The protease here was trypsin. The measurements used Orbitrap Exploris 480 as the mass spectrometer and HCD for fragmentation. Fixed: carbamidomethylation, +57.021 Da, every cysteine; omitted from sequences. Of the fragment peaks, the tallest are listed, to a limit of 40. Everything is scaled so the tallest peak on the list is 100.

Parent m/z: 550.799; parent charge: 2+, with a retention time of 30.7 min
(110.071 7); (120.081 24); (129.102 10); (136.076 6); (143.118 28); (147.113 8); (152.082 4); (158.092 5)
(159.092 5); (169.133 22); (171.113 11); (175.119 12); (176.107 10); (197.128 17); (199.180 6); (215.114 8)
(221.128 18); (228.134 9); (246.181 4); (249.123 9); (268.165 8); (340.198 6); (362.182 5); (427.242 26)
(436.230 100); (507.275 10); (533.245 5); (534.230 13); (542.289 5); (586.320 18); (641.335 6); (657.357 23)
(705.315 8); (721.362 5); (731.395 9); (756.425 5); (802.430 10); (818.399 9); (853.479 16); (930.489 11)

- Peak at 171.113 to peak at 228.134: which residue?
  The step is 57.021; glycine (G) has residue mass 57.021 and matches it.

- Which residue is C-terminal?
  K, that is, lysine.

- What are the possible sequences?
  GLGAAGDVVDVK
Probability: 99%
Alternatives: none close

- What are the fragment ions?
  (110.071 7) none; (120.081 24) none; (129.102 10) y1-H2O; (136.076 6) none; (143.118 28) a2; (147.113 8) y1; (152.082 4) none; (158.092 5) none
(159.092 5) none; (169.133 22) none; (171.113 11) b2; (175.119 12) none; (176.107 10) none; (197.128 17) none; (199.180 6) none; (215.114 8) none
(221.128 18) none; (228.134 9) b3; (246.181 4) y2; (249.123 9) none; (268.165 8) none; (340.198 6) none; (362.182 5) none; (427.242 26) none
(436.230 100) none; (507.275 10) none; (533.245 5) none; (534.230 13) none; (542.289 5) precursor-NH3++; (586.320 18) none; (641.335 6) none; (657.357 23) none
(705.315 8) none; (721.362 5) none; (731.395 9) y7; (756.425 5) none; (802.430 10) y8; (818.399 9) none; (853.479 16) none; (930.489 11) y10

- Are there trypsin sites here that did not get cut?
  Missed sites: 0.

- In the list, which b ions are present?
  b2 and b3.